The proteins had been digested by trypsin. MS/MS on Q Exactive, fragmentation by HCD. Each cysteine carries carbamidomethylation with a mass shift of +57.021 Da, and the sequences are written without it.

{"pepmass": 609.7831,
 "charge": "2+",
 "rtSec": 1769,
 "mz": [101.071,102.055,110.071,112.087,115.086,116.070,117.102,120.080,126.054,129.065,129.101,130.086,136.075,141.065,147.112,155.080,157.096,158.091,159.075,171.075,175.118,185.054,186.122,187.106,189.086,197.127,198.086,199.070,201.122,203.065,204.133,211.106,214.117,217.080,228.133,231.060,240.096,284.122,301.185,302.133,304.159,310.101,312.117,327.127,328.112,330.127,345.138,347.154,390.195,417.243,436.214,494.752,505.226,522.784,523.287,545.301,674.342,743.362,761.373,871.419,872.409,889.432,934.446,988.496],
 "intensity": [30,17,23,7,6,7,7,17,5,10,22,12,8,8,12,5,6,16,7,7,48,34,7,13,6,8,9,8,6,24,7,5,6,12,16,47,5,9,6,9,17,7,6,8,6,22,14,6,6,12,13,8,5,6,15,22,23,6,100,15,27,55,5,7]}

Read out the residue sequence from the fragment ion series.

The precursor is at m/z 609.7831, its charge is 2+, and its neutral mass is 1217.552 Da.

y series, read from the C-terminus, starting from water plus a proton (19.018):
y1 175.118: +156.100 = R
y2 304.159: +129.041 = E
y3 417.243: +113.084 = L/I
y4 545.301: +128.058 = Q
y5 674.342: +129.041 = E
y6 761.373: +87.031 = S
y7 889.432: +128.059 = Q
y8 988.496: +99.064 = V
From the end of the y ladder to the whole peptide (MH+): 230.06 = a mass that would fit D + D

b series | from N-terminus | start H+ (1.007):
b2 231.060: +230.053 = a mass that would fit D + D
b3 330.127: +99.067 = V

What the steps support is (230.053 Da)VQSEQLER; they leave the rest open. I and L are not distinguished.

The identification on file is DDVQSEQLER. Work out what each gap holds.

- DD: calculated 230.054, observed 230.053
Total: 1217.552 Da calculated, 1217.552 Da from the precursor.

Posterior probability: 0.99
Labelled peaks: 101.071 (imm. Q) | 102.055 (imm. E) | 112.087 (imm. R-NH3) | 158.091 (y1-NH3+) | 175.118 (y1+) | 189.086 (SE-CO internal) | 199.070 (SE-H2O internal) | 203.065 (a2+) | 217.080 (SE internal) | 228.133 (VQ internal) | 231.060 (b2+) | 302.133 (a3+) | 304.159 (y2+) | 312.117 (b3-H2O+) | 327.127 (QSE-H2O internal) | 330.127 (b3+) | 345.138 (QSE internal) | 417.243 (y3+) | 436.214 (y7-H2O++) | 494.752 (y8++) | 545.301 (y4+) | 674.342 (y5+) | 743.362 (y6-H2O+) | 761.373 (y6+) | 871.419 (y7-H2O+) | 872.409 (y7-NH3+) | 889.432 (y7+) | 988.496 (y8+)